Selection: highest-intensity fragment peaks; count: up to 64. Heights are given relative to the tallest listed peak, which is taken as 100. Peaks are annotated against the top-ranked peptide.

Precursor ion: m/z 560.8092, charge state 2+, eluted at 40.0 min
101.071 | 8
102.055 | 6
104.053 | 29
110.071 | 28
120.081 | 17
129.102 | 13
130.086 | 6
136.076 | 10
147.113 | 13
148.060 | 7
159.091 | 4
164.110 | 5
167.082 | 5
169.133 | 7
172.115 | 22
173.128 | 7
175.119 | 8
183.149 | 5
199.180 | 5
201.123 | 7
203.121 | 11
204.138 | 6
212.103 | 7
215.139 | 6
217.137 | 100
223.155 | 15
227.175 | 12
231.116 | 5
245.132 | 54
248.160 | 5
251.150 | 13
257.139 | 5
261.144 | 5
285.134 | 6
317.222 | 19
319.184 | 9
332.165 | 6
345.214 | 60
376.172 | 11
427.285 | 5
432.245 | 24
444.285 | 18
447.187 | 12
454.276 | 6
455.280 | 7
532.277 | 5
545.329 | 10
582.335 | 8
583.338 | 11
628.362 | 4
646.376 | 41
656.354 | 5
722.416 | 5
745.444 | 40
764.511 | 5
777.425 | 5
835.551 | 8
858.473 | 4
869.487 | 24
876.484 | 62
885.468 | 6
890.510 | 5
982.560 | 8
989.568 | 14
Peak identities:
* 147.11 = y1 +K
* 248.16 = y2 +T
* 345.21 = y3 +P
* 432.25 = y4 +S
* 545.33 = y5 +L
* 646.38 = y6 +T
* 745.44 = y7 +V
* 876.48 = y8 +M
* 989.57 = y9 +L
* 245.13 = b2 +ML
* 376.17 = b3 +M
* 129.10 = y1-H2O
* 130.09 = y1-NH3
* 628.36 = y6-H2O
* 858.47 = y8-H2O
* 217.14 = a2
* 173.13 = int(VT-CO)
* 201.12 = int(VT)
* 203.12 = int(MV-CO)
* 215.14 = int(TL)
* 231.12 = int(MV)
* 332.17 = int(MVT)
* 104.05 = imm. M
Peptide call: MLMVTLSPTK (0.99)
Modified residues: none | Molecular formula: C49H89N11O14S2 | Calculated monoisotopic mass: 1119.6032 Da | Mass error: +0.6 ppm | Share of listed intensity explained: 59% | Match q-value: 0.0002 | Precursor neutral mass: 1119.604 Da | Residues whose order the peaks leave open: none

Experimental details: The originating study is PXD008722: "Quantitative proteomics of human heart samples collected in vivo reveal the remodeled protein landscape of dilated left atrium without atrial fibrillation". Origin (species): Homo sapiens. The peptides come from proteins digested with trypsin. Spectra from Q Exactive, fragmentation method HCD.